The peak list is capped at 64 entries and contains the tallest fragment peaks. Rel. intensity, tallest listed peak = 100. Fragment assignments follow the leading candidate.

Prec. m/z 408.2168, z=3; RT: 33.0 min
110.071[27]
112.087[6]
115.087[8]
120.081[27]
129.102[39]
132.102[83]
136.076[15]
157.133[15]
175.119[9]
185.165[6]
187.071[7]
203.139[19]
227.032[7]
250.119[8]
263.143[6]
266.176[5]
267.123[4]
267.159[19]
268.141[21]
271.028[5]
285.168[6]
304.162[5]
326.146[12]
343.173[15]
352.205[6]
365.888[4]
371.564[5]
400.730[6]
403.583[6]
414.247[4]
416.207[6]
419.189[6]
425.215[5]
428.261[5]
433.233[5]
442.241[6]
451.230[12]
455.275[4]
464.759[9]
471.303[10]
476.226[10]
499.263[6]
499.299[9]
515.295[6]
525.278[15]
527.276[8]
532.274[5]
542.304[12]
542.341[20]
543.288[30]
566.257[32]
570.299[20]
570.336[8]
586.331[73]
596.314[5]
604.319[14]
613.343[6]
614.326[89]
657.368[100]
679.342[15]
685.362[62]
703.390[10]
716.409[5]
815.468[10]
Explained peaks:
- 451.230: y3
- 566.257: y4
- 679.342: y5
- 285.168: b2
- 416.207: b3
- 464.759: b7^2+
- 267.159: b2-18
- 268.141: b2-17
- 527.276: b4-17
- 112.087: immonium R-17
- 120.081: immonium F
Sequences that fit:
* QRMKIDREF (confidence 0.90)
Molecular formula: C52H87N17O15S | Monoisotopic mass: 1221.6288 Da | Matched intensity: 15% | Backbone bonds with an ion: 6 of 8 | Organism: Homo sapiens | Precursor neutral mass: 1221.629 Da

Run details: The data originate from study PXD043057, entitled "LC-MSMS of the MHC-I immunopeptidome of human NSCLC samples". Derived from Homo sapiens. The sample: material: lung tumor tissue; clinical group: non-small cell lung carcinoma; extract: MHC class I immunoprecipitation (W6/32), eluted peptides. Note that the peptides were measured with no protease digestion. Which instrument? orbitrap.